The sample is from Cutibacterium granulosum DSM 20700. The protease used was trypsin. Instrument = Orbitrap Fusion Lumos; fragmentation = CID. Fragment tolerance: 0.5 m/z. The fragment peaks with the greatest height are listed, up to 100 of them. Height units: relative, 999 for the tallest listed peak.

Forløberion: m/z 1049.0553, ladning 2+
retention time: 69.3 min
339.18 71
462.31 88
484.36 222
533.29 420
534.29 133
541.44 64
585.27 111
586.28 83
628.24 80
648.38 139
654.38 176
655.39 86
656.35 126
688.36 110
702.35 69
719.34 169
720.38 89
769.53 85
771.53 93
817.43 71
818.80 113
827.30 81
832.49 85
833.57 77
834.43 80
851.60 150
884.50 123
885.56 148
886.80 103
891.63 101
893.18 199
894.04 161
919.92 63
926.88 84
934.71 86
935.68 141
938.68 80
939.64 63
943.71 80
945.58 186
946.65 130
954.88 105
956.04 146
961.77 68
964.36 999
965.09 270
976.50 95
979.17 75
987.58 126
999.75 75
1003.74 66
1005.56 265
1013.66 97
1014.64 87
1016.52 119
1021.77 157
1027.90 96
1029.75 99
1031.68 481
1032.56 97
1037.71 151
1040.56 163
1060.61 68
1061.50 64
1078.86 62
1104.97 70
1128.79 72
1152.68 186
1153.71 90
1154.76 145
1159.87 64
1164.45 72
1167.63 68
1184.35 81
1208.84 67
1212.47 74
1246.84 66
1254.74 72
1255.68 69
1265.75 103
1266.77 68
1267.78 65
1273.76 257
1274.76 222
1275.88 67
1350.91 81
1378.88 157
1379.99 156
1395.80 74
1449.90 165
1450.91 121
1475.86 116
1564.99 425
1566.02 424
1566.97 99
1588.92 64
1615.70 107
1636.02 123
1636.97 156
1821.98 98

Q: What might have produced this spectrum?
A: AVPQLLSDGRDLLADAWEK
Conf.: confident
Next best: none found

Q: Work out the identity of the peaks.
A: {"964.36": "y17++", "1564.99": "b15+", "1566.02": "b15+ 13C", "533.29": "y4+", "1273.76": "y11+", "1274.76": "y11+ 13C", "945.58": "y8+", "1152.68": "b11+", "719.34": "y6+", "1449.90": "b14+", "1378.88": "b13+", "1379.99": "b13+ 13C", "1636.97": "b16+ 13C", "1037.71": "b10+", "851.60": "y15++", "648.38": "y5+", "534.29": "y4+ 13C", "946.65": "y8+ 13C", "1636.02": "b16+", "1450.91": "b14+ 13C", "1475.86": "y13+", "1265.75": "b12+", "1821.98": "b17+", "1013.66": "y18++", "1153.71": "b11+ 13C", "720.38": "y6+ 13C", "462.31": "y3+", "832.49": "y7+", "1350.91": "a13+", "702.35": "y6-NH3+", "1266.77": "b12+ 13C", "1060.61": "y9+", "1588.92": "y14+"}

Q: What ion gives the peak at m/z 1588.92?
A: What appears at m/z 1588.92 is y14+, namely the last 14 residues (LSDGRDLLADAWEK), charge 1+.

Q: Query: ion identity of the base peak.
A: The peak at m/z 964.36 is assigned to y17++, which represents the last 17 residues (PQLLSDGRDLLADAWEK), charge 2+.

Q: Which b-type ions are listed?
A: b10, b11, b12, b13, b14, b15, b16 and b17.